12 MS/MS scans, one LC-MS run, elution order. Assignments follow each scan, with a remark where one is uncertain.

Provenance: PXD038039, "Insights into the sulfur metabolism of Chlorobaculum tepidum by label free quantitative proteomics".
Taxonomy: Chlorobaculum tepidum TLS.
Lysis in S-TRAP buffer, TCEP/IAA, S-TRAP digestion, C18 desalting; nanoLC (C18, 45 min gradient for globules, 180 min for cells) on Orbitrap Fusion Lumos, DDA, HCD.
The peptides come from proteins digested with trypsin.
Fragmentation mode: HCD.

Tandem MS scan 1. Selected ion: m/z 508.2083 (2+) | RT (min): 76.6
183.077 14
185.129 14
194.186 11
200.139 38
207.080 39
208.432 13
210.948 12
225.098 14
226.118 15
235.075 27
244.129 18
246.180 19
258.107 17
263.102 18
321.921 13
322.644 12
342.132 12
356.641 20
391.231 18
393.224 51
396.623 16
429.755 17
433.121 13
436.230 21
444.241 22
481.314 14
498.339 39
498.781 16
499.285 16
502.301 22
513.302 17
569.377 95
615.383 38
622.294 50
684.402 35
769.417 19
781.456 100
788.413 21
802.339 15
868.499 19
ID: unknown

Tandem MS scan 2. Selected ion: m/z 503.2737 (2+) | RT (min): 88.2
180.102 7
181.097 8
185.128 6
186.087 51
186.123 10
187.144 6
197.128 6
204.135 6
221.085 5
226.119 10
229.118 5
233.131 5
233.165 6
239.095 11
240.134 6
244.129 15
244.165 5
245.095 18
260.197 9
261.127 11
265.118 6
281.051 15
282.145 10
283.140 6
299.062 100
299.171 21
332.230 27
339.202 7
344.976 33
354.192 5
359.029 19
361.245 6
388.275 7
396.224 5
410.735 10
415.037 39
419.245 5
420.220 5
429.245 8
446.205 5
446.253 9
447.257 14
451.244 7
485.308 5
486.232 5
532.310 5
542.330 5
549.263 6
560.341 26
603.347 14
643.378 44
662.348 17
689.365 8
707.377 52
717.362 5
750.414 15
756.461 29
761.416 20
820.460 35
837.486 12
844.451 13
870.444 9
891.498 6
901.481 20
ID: no confident match

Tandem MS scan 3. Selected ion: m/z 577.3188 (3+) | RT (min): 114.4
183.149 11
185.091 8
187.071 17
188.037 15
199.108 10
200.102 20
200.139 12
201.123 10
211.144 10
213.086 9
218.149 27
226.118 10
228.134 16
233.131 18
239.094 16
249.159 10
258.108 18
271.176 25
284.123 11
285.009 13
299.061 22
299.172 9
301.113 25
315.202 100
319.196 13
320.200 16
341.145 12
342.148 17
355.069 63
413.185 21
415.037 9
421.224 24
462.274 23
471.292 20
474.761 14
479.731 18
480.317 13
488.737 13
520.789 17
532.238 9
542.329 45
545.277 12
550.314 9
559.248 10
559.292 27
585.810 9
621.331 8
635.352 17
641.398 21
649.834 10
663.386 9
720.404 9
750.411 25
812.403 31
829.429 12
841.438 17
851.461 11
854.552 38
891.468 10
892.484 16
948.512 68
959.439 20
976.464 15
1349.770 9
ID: QGFRVPSGM[Oxidation]LVAGVPAK (good, 90%)
Peaks accounted for:
  218.149 y2 +AK
  315.202 y3 +P
  471.292 y5 +GV
  542.329 y6 +A
  641.398 y7 +V
  829.429 b8
  976.464 b9 +M[Oxidation]
  488.737 b9++
  545.277 b10++ +L
  200.139 y2-H2O
  201.123 y2-NH3
  812.403 b8-NH3
  959.439 b9-NH3
  479.731 b9-H2O++
  585.810 b11-H2O++
  621.331 b12-H2O++
  649.834 b13-H2O++
  228.134 int VAG

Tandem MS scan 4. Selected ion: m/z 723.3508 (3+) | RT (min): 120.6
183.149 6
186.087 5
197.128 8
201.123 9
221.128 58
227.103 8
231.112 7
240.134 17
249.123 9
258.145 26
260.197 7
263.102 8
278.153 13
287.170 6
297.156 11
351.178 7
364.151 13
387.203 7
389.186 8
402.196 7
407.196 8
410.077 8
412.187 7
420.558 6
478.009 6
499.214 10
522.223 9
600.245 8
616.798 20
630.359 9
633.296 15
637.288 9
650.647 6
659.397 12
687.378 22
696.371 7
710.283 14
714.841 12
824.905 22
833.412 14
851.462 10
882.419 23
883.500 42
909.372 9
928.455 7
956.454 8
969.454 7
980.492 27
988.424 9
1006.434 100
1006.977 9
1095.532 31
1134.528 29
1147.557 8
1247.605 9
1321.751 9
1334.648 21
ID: GVTFDSGGISLKPAQGMDEMK (firm, 99%)
Peaks accounted for:
  278.153 y2 +MK
  407.196 y3 +E
  522.223 y4 +D
  710.283 y6 +GM
  909.372 y8 +AQ
  1006.434 y9 +P
  1134.528 y10 +K
  1247.605 y11 +L
  1334.648 y12 +S
  824.905 y16++
  882.419 y17++ +D
  258.145 b3 +GVT
  389.186 y3-H2O
  988.424 y9-H2O
  240.134 b3-H2O
  387.203 b4-H2O
  297.156 int PAQ
  364.151 int TFD
  600.245 int PAQGMD

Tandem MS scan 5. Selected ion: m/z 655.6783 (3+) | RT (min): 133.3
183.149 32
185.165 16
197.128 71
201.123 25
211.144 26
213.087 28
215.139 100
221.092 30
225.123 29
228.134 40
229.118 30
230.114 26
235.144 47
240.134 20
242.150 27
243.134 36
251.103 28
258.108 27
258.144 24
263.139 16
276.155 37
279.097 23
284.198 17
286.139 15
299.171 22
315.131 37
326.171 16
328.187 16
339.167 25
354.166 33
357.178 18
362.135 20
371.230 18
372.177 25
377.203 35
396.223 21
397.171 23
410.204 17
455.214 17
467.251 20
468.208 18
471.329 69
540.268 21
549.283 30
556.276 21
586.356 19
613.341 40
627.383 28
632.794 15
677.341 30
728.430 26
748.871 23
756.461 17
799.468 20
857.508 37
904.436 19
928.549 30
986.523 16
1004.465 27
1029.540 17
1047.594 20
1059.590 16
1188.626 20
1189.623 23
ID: TQGIIYPVM[Oxidation]M[Oxidation]ATPELIR (good, 90%)
Peaks accounted for:
  627.383 y5
  728.430 y6 +T
  799.468 y7 +A
  230.114 b2 +TQ
  1029.540 y9-CH4SO
  213.087 b2-NH3
Further peaks fit a co-eluting peptide: YGVEVVQEMATGIDPVKK (3+), giving b2 221.092, y4 471.329, y5 586.356, y7 756.461, y8 857.508, b8 904.436, y9 928.549, y10 1059.590, y11 1188.626

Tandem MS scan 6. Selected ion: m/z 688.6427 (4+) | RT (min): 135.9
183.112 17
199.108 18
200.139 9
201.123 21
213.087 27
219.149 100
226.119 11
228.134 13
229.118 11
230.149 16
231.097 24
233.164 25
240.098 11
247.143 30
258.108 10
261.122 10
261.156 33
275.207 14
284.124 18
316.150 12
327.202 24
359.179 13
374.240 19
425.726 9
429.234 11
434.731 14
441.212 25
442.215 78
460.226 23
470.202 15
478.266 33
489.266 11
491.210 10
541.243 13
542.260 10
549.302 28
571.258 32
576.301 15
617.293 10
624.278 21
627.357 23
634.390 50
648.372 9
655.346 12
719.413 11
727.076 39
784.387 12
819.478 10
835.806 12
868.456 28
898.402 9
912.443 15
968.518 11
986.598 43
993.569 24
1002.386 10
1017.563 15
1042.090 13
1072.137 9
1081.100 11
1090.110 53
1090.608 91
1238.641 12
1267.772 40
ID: VFPTKPPFAEIEQPAIGNKIEAVKK (good, 90%)
Peaks accounted for:
  275.207 y2 +KK
  986.598 y9
  1267.772 y12 +PAI
  634.390 y12++
  819.478 y15++ +IEQ
  1090.110 y20++
  727.076 y20+++
  835.806 y23+++ +PTK
  247.143 b2 +VF
  968.518 b9-NH3
  219.149 a2
  327.202 int PTK
  542.260 int PPFAE
  655.346 int PPFAEI
  1090.608 y20++ M+1

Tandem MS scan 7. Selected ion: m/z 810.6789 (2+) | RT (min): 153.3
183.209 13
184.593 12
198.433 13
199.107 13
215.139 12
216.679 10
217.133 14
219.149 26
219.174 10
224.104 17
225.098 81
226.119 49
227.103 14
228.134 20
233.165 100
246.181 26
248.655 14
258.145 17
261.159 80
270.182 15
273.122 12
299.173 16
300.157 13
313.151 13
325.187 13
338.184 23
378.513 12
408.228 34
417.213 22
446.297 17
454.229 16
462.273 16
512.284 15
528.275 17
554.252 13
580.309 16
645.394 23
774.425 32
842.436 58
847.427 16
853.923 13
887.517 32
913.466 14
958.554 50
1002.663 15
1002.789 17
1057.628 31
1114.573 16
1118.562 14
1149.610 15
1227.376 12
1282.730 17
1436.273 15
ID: none found
Some peaks fit a peptide that may have been co-isolated: IFFVANKVDNPQVALEAQSLVK (3+), giving y2 246.181, b2 261.159, b3 408.228, y4 446.297, y6 645.394, y8 887.517, y9 958.554, y10 1057.628, y12 1282.730

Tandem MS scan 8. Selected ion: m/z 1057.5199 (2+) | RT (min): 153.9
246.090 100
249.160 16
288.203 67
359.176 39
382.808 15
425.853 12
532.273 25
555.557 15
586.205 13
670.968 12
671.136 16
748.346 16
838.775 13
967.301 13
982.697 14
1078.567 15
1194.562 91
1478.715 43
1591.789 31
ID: no confident match
Some peaks fit a peptide that may have been co-isolated: MNIYIGNLPYSVTDEDLR (2+), giving b2 246.090, y2 288.203, b3 359.176, y4 532.273, y6 748.346, y10 1194.562, y13 1478.715, y14 1591.789

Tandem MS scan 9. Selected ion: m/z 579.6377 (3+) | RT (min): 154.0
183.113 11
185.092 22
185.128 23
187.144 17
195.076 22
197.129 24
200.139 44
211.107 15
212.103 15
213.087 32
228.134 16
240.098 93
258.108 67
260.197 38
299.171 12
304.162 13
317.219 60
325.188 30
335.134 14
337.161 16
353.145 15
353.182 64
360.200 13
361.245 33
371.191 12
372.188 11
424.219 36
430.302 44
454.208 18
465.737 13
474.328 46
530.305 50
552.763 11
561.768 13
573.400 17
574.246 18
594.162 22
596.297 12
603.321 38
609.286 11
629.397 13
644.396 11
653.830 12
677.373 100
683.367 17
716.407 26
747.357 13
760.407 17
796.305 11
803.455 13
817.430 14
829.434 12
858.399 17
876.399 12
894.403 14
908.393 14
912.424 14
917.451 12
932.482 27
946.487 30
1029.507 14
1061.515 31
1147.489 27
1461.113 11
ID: no confident match

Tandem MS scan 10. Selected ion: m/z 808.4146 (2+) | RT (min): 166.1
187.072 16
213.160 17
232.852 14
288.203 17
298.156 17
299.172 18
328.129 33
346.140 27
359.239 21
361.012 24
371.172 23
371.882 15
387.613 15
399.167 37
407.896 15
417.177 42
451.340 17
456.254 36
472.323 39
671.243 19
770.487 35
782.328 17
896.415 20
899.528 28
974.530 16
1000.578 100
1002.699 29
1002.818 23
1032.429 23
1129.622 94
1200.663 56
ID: no reliable match

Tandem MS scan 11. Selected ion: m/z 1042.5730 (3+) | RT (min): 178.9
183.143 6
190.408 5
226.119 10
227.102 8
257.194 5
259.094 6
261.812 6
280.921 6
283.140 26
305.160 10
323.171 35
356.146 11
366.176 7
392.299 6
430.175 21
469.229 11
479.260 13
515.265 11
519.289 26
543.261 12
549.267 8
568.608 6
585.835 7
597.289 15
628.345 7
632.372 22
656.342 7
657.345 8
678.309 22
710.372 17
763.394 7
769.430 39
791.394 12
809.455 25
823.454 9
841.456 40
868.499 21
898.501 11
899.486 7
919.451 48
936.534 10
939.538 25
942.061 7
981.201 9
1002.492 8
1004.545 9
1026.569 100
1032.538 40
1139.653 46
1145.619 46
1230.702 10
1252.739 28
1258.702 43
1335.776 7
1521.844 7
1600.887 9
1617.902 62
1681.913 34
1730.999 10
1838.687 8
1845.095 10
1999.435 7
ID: VSPPQPEELQLLLPGQM[Oxidation]LISAVHLGTVSR (good, 90%)
Peaks accounted for:
  519.289 y5
  632.372 y6 +L
  769.430 y7 +H
  868.499 y8 +V
  939.538 y9 +A
  1026.569 y10 +S
  1139.653 y11 +I
  1252.739 y12 +L
  1681.913 y16
  841.456 y16++
  1335.776 y13-CH4SO
  1617.902 y16-CH4SO
  809.455 y16-CH4SO++
  1730.999 y17-CH4SO
  283.140 int PGQ
  323.171 int PPQ
  356.146 int PEE
  430.175 int PGQM[Oxidation]
  469.229 int PEEL
  543.261 int PGQM[Oxidation]L
  549.267 int PPQPE
  597.289 int PEELQ
  656.342 int PGQM[Oxidation]LI
  678.309 int PPQPEE
  710.372 int PEELQL

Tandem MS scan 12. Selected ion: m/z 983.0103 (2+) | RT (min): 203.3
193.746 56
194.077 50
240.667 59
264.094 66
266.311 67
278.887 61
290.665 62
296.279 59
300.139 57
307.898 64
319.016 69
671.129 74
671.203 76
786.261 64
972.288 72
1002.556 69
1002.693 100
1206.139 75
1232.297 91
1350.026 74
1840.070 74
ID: not identified